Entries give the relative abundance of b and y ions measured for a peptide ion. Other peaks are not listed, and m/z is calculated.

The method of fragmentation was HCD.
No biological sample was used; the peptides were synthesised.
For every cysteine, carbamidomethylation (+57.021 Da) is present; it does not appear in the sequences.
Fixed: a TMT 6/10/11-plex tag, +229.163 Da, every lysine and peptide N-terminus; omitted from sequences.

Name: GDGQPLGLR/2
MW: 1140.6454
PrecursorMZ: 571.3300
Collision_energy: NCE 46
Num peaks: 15
175.12 639 y1
287.19 60 b1
288.20 280 y2
345.22 60 y3
402.22 340 b2
458.31 10 y4
459.24 180 b3
555.36 180 y5
587.30 999 b4
683.42 20 y6
684.35 70 b5
740.44 559 y7
797.44 80 b6
854.46 110 b7
855.47 70 y8

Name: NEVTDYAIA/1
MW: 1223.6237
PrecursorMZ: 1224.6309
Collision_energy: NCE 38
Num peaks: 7
344.21 280 b1
473.26 829 b2
572.32 300 b3
673.37 120 b4
788.40 999 b5
951.46 250 b6
1022.50 130 b7

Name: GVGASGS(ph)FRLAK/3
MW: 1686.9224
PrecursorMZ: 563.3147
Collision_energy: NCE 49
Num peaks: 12
287.19 589 b1
376.28 999 y1
386.26 370 b2
432.29 50 y5++
443.28 549 b3
447.31 769 y2
514.32 569 b4
515.79 80 y6++
560.40 350 y3
601.35 240 b5
658.37 100 b6
1030.56 40 y6

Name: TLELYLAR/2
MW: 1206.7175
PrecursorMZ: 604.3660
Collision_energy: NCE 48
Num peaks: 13
175.12 999 y1
246.16 150 y2
331.22 370 b1
359.24 70 y3
439.26 20 y7++
444.30 250 b2
522.30 50 y4
573.34 949 b3
635.39 100 y5
686.43 360 b4
764.43 30 y6
849.49 70 b5
877.51 20 y7

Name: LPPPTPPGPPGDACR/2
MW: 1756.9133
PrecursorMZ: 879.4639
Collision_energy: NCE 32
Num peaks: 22
175.12 50 y1
343.25 859 b1
406.19 200 y3
440.31 110 b2
463.71 20 y9++
512.24 420 y10++
562.76 10 y11++
611.29 40 y12++
659.81 839 y13++
675.29 10 y6
708.34 999 y14++
735.46 50 b5
772.34 40 y7
829.36 30 y8
926.41 90 y9
1023.47 310 y10
1124.52 40 y11
1221.57 220 y12
1318.62 190 y13
1352.74 10 b12
1415.67 799 y14
1583.81 10 b14

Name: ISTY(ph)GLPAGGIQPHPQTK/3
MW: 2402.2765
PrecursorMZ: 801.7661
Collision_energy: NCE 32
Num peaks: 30
343.25 220 b1
351.72 120 y4++
376.28 110 y1
420.25 100 y5++
430.29 70 b2
468.78 360 y6++
477.32 100 y2
531.33 30 b3
532.81 40 y7++
589.35 20 y8++
605.38 50 y3
617.86 30 y9++
646.37 40 y10++
702.43 999 y4
730.41 170 y12++
774.36 40 b4
815.47 20 y14++
831.39 70 b5
839.49 50 y5
851.43 70 b14++
936.55 240 y6
944.47 340 b6
987.51 10 y16++
1031.02 30 y17++
1112.56 50 b8
1169.58 20 b9
1226.60 60 b10
1339.69 60 b11
1459.82 10 y12
1467.74 90 b12

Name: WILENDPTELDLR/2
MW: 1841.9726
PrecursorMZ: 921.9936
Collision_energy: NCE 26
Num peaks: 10
175.12 83 y1
288.20 999 y2
416.25 166 b1
529.33 250 b2
642.42 83 b3
771.46 83 b4
843.46 999 y7
1000.53 833 b6
1314.65 83 y11
1555.78 250 b11

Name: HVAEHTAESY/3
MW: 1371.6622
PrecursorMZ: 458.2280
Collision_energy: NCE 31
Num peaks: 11
182.08 999 y1
269.11 280 y2
367.23 260 b1
402.22 699 b5++
452.75 599 b6++
488.26 529 b7++
537.33 290 b3
552.79 440 b8++
596.30 260 b9++
666.38 719 b4
803.44 140 b5

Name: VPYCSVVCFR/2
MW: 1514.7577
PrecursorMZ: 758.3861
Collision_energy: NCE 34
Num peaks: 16
175.12 160 y1
322.19 30 y2
329.24 839 b1
482.22 20 y3
581.29 30 y4
589.35 10 b3
594.27 80 y9++
680.35 30 y5
767.39 50 y6
836.42 40 b5
927.42 90 y7
935.49 60 b6
1034.55 50 b7
1090.48 60 y8
1187.53 999 y9
1194.58 20 b8

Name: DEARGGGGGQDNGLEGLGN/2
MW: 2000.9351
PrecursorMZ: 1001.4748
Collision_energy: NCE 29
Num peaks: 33
133.06 20 y1
190.08 70 y2
303.17 40 y3
345.20 420 b1
360.19 40 y4
474.24 240 b2
489.23 40 y5
493.75 20 b9++
545.28 100 b3
557.78 40 b10++
602.31 10 y6
615.29 999 b11++
672.31 150 b12++
700.82 300 b13++
757.36 330 b14++
758.40 20 b5
773.38 40 y8
815.42 20 b6
821.88 809 b15++
850.40 769 b16++
872.44 20 b7
906.94 410 b17++
929.46 10 b8
935.45 200 b18++
986.49 30 b9
1114.54 30 b10
1229.57 160 b11
1343.61 30 b12
1400.64 30 b13
1513.72 40 b14
1528.71 40 y17
1642.76 30 b15
1657.75 40 y18

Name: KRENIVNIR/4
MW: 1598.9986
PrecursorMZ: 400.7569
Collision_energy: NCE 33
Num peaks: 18
175.12 999 y1
248.51 79 b2+++
288.20 146 y2
291.53 67 b3+++
294.22 67 b1++
329.54 270 b4+++
367.24 123 b5+++
402.25 887 y3
436.79 67 b3++
438.27 786 b7+++
475.97 123 b8+++
493.81 123 b4++
501.31 595 y4
550.35 101 b5++
599.89 79 b6++
614.40 79 y5
656.91 314 b7++
728.44 67 y6